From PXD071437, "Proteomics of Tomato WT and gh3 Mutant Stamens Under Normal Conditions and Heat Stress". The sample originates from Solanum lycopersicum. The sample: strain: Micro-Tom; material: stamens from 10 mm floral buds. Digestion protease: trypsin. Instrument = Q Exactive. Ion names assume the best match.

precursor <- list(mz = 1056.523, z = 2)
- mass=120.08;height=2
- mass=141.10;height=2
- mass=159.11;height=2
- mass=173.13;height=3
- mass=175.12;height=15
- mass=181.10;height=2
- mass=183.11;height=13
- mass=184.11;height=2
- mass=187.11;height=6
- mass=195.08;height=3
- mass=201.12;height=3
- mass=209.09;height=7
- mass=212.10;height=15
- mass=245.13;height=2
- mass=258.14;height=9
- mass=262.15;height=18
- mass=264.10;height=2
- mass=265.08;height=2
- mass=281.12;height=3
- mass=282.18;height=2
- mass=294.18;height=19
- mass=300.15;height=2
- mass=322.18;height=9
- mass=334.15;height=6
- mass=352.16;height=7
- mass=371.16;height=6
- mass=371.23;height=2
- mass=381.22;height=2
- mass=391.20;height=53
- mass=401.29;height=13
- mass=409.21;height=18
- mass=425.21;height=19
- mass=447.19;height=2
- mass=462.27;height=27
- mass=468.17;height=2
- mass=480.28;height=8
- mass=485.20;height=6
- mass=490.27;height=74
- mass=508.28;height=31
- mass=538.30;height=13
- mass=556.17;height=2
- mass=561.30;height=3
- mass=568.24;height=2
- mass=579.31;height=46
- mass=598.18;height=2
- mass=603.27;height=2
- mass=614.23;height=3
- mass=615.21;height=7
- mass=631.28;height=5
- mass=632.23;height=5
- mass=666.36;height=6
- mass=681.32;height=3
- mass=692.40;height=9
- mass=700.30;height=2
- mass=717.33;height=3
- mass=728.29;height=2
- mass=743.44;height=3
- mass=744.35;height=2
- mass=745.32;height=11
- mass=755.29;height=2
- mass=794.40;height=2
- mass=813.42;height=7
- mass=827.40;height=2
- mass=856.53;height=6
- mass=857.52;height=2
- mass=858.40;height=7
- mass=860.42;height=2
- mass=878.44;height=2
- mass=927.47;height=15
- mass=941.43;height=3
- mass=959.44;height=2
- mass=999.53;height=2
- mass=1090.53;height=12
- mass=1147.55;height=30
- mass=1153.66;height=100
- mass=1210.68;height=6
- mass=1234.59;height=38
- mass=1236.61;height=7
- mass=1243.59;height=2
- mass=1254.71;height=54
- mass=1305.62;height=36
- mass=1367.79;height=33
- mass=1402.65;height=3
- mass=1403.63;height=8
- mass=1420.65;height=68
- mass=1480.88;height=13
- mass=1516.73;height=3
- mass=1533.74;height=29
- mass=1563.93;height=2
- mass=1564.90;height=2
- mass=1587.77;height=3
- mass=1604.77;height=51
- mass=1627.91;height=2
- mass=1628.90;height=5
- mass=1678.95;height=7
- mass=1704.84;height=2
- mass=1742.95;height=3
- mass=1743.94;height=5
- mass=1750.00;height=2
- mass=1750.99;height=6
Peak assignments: immonium F (120.08), int SV-CO (159.11), int IS-CO (173.13), y(1)+ (175.12), a(2)+ (181.10), int IS-H2O (183.11), int SV (187.11), int IS (201.12), b(2)+ (209.09), y(2)-NH3+ (245.13), int SVA (258.14), y(2)+ (262.15), a(3)+ (294.18), int AID (300.15), b(3)+ (322.18), int ISVA (371.23), a(4)+ (381.22), b(4)-H2O+ (391.20), b(4)+ (409.21), y(3)+ (425.21), a(5)+ (480.28), b(5)-H2O+ (490.27), b(5)+ (508.28), y(4)+ (538.30), b(6)-H2O+ (561.30), b(6)+ (579.31), y(5)+ (666.36), b(7)+ (692.40), y(6)+ (813.42), y(7)+ (927.47), y(8)+ (1090.53), y(9)+ (1147.55), y(10)+ (1234.59), y(11)+ (1305.62), y(12)-H2O+ (1402.65), y(12)-NH3+ (1403.63), y(12)+ (1420.65), y(13)+ (1533.74), y(14)+ (1604.77)
Putative peptide: [-17.0265]-QPISVAIDASGYNFQLYSR (prob. 99%)
PTMs: cyclisation to pyroglutamate on the N-terminus | Chemical formula: C96H142N24O30 | Bonds covered: 17 of 18 | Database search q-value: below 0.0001 | Protein match: Cysteine protease (LOC101257785, A0A3Q7HEI9) | Organism: Solanum lycopersicum | Stretches of unproven order: Q1-P2
Likely also present: NPSADM[+15.9949]LLTPAELNLDLIR, charge 2, m/z 1056.55; its peaks: b(2)+ (212.10), y(3)+ (401.29), b(5)+ (485.20), b(6)+ (632.23), y(6)+ (743.44), b(7)+ (745.32), y(7)+ (856.53), b(8)+ (858.40), y(10)+ (1153.66), y(11)+ (1254.71), y(12)+ (1367.79), y(13)+ (1480.88), y(14)+ (1627.91)